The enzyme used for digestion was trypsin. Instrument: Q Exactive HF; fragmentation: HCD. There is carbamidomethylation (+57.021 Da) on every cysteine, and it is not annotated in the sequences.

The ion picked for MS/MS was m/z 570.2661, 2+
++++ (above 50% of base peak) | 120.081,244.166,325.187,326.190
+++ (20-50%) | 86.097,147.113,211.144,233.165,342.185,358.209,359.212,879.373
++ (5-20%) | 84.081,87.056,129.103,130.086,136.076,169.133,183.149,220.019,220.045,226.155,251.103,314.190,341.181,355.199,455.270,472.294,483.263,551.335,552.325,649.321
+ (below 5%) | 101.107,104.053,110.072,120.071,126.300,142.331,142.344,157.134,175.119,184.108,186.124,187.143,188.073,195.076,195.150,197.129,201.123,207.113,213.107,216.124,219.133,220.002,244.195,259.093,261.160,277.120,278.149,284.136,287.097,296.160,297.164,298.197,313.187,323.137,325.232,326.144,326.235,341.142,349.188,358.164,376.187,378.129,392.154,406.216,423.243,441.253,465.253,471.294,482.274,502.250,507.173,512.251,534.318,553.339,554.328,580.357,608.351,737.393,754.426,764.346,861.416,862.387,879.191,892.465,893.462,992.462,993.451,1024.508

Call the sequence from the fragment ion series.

From precursor m/z 570.2661 and charge 2+, the neutral mass comes to 1138.518 Da.

For the y series, read from the C-terminus and start from water plus a proton (19.018):
y1 147.113: +128.095 = K
y2 244.166: +97.053 = P
y4 502.250: +258.084 = a mass that would fit E + E
y5 649.321: +147.071 = F
y6 764.346: +115.025 = D
y7 879.373: +115.027 = D
y8 992.462: +113.089 = L/I
What remains between the final y ion and the whole peptide (MH+)? 147.06 = F

Reading the b ions from the N-terminus, with a proton (1.007) as the start:
b2 261.160: +260.153 = possibly F + L/I (order not shown)
b3 376.187: +115.027 = D

So far the sequence reads FLDDF<gap 258.084>PK, with masses in place of the unread parts. Each L may be isoleucine.

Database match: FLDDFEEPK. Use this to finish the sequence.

258.084: EE, 258.085 by calculation
Whole peptide: calculated 1138.518 Da, measured 1138.518.

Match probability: 99%
Annotated peaks: 147.11 = y1; 244.17 = y2; 502.25 = y4; 649.32 = y5; 764.35 = y6; 879.37 = y7; 992.46 = y8; 261.16 = b2; 376.19 = b3; 129.10 = y1-H2O; 130.09 = y1-NH3; 226.16 = y2-H2O; 355.20 = y3-H2O; 233.17 = a2; 378.13 = int(DDF); 507.17 = int(DDFE); 84.08 = immonium K-NH3; 86.10 = immonium L/I; 101.11 = immonium K; 120.08 = immonium F